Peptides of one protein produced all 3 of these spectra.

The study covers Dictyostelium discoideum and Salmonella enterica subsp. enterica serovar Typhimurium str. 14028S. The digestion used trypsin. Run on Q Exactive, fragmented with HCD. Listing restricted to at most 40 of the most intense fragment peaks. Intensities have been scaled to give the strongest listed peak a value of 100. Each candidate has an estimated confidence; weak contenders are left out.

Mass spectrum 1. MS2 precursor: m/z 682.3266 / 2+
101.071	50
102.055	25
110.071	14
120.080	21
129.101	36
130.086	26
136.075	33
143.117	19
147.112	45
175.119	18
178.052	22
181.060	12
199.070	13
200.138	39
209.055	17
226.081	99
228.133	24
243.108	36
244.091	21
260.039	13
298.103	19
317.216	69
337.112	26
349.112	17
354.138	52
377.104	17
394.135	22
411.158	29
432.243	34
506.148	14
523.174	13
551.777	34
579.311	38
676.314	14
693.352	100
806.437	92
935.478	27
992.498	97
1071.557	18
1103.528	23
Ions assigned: 147.112 y1, 317.216 y3, 432.243 y4, 579.311 y5, 693.352 y6, 806.437 y7, 935.478 y8, 992.498 y9, 244.091 b2, 129.101 y1-H2O, 130.086 y1-NH3, 1103.528 y10-NH3, 551.777 y10-H2O²⁺, 226.081 b2-H2O, 354.138 b3-H2O, 411.158 b4-H2O, 102.055 a1, 200.138 int IN-CO, 228.133 int IN, 243.108 int NQ, 101.071 immonium Q, 120.080 immonium F
Hits: {"ENQGEINFDGLK": "confident, 99%"}

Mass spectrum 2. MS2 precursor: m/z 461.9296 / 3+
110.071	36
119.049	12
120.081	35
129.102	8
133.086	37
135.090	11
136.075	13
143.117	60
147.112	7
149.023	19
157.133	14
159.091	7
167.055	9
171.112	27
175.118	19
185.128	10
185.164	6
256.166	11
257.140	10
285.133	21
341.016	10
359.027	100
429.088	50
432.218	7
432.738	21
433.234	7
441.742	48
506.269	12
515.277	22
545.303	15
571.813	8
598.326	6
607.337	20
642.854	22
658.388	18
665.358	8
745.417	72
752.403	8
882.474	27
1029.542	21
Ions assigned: 175.118 y1, 432.218 y3, 545.303 y4, 658.388 y5, 745.417 y6, 882.474 y7, 441.742 y7²⁺, 1029.542 y8, 515.277 y8²⁺, 571.813 y9²⁺, 607.337 y10²⁺, 642.854 y11²⁺, 171.112 b2, 432.738 y7-H2O²⁺, 433.234 y7-NH3²⁺, 506.269 y8-H2O²⁺, 598.326 y10-H2O²⁺, 143.117 a2, 157.133 int AI-CO, 185.128 int AI, 256.166 int AAI, 257.140 int FH-CO, 285.133 int FH, 110.071 immonium H, 120.081 immonium F
Hits: {"VAAIFHSIIQER": "confident, 99%"}

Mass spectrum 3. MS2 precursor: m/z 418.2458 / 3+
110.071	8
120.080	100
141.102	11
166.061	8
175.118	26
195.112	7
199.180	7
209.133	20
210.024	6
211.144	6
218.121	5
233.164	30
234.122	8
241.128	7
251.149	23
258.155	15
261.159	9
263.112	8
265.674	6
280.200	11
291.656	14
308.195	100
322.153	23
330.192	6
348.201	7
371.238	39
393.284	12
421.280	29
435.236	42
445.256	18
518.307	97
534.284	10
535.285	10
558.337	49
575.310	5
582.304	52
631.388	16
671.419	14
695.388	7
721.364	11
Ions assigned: 175.118 y1, 322.153 y2, 435.236 y3, 218.121 y3²⁺, 582.304 y4, 291.656 y4²⁺, 695.388 y5, 251.149 b2, 348.201 b3, 445.256 b4, 558.337 b5, 671.419 b6, 258.155 y2-CH4SO, 371.238 y3-CH4SO, 518.307 y4-CH4SO, 631.388 y5-CH4SO, 330.192 b3-H2O, 195.112 int PP, 211.144 int PL, 233.164 int IF-CO, 261.159 int IF, 308.195 int PPL, 421.280 int PPLI, 110.071 immonium H, 120.080 immonium F
Hits: {"LHPPLIFLM[Oxidation]R": "confident, 99%"}

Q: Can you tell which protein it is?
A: Probable lanosterol 14-alpha demethylase (cyp51, Q1ZXH9, Dictyostelium discoideum).

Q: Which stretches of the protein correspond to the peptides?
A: VAAIFHSIIQER (225-236), ENQGEINFDGLK (314-325), LHPPLIFLMR (340-349).

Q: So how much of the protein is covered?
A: That is 34 of 466 residues, so 7%.